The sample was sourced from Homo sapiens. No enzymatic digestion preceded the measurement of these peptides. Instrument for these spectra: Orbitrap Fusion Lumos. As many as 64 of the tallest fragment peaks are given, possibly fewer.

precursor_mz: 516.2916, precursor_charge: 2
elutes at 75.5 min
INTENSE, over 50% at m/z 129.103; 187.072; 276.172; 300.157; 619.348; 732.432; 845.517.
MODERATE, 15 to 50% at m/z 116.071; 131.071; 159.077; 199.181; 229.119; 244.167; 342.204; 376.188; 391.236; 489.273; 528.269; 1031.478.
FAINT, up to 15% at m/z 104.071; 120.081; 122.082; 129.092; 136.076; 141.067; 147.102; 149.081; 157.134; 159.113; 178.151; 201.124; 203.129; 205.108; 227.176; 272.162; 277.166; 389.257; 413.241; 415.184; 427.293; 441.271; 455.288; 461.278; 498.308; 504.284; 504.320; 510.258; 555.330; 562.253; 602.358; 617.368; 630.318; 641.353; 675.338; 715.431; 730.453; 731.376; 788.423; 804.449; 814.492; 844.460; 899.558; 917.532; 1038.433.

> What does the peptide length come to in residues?
Length: 9 residues.

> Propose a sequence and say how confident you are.
GEIIDIFKP 99%

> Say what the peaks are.
* 116.071 = y1
* 120.081 = immonium F
* 159.077 = a2
* 187.072 = b2
* 199.181 = II-CO internal
* 201.124 = ID-CO internal
* 227.176 = II internal
* 229.119 = ID internal
* 244.167 = y2
* 272.162 = a3
* 276.172 = FK internal
* 300.157 = b3
* 342.204 = IID internal
* 376.188 = DIF internal
* 389.257 = IFK internal
* 391.236 = y3
* 413.241 = b4
* 455.288 = IIDI internal
* 489.273 = IDIF internal
* 504.284 = DIFK internal
* 504.320 = y4
* 510.258 = b5-H2O
* 528.269 = b5
* 619.348 = y5
* 641.353 = b6
* 732.432 = y6
* 788.423 = b7
* 845.517 = y7

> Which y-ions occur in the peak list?
y1, y2, y3, y4, y5, y6 and y7.